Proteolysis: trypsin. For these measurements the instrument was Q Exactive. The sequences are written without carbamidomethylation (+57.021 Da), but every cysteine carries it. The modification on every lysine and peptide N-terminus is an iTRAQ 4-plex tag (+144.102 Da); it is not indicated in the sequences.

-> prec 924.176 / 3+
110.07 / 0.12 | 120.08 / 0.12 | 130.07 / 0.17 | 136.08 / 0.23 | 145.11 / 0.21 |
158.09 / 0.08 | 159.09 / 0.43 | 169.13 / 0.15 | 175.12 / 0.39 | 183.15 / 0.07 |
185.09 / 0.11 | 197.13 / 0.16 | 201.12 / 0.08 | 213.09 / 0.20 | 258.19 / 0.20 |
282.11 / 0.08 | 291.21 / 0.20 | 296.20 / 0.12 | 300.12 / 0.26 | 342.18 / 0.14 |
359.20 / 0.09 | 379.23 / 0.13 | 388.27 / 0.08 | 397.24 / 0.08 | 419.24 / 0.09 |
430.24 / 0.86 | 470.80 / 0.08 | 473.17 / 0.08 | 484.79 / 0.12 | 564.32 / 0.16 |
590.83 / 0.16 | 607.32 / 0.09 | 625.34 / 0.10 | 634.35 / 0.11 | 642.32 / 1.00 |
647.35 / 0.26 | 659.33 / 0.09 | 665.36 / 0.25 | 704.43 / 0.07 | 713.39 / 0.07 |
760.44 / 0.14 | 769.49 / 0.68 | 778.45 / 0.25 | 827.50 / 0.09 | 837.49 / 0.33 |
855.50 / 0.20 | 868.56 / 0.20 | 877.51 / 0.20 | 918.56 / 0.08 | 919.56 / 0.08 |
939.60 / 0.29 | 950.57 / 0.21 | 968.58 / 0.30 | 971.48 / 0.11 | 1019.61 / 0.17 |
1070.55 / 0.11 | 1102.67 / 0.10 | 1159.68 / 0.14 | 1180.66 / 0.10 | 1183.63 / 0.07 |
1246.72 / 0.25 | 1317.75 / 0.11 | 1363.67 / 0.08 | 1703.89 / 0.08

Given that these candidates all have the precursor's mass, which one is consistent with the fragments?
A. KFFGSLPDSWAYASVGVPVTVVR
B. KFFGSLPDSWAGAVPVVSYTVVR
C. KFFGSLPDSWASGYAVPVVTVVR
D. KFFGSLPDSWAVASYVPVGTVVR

(C)

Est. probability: 99%
Explained peaks: imm. F (120.08) | imm. Y (136.08) | whole tag (145.11) | y1-NH3 (158.09) | imm. W (159.09) | y1 (175.12) | internal-PDS-H2O (282.11) | internal-VPV (296.20) | internal-PDS (300.12) | internal-PVVT (397.24) | b5-H2O(2+) (419.24) | b6(2+) (484.79) | b8(2+) (590.83) | b9-H2O(2+) (625.34) | b9(2+) (634.35) | y7 (769.49) | a5 (827.50) | b5-H2O (837.49) | b5 (855.50) | y8 (868.56) | y9 (939.60) | b6-H2O (950.57) | b6 (968.58) | y10 (1102.67) | y11 (1159.68) | b8 (1180.66) | y12 (1246.72) | y13 (1317.75)